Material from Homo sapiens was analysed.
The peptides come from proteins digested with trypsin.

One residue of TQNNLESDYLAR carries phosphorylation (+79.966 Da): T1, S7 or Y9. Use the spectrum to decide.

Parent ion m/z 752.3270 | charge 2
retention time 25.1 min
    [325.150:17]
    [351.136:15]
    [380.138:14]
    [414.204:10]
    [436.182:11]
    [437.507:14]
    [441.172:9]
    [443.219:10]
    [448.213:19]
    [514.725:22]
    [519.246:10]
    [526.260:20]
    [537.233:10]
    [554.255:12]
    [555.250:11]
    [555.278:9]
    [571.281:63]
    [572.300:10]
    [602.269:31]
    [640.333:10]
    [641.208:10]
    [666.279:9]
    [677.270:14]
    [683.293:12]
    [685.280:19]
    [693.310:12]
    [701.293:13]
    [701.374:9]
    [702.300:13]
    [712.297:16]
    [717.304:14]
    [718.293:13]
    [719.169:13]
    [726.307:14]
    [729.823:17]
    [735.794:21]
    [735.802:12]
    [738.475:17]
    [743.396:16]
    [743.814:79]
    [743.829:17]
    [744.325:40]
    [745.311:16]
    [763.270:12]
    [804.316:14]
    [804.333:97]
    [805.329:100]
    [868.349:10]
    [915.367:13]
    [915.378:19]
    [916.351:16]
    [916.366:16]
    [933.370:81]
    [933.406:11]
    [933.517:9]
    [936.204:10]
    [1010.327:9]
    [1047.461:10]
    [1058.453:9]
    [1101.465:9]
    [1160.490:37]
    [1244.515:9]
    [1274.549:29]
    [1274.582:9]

The modification lies on Y9, hence TQNNLESDY[+79.9663]LAR. Placement on Y9 fits y4 at 602.269 and y5 at 717.304; placement on S7 does not. What is seen for b5 at 571.281, y6 at 804.333 and y7 at 933.370 fits Y9 and does not fit T1.

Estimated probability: 0.99
Matched peaks: {"y4": 602.269, "y5": 717.304, "y6": 804.333, "y7": 933.370, "y9": 1160.490, "y10": 1274.549, "b5": 571.281, "y7-H2O": 915.367, "y7-NH3": 916.351, "y8-H2O 2+": 514.725, "b4-NH3": 441.172, "b5-NH3": 554.255, "b6-NH3": 683.293, "prec-NH3 2+": 743.814}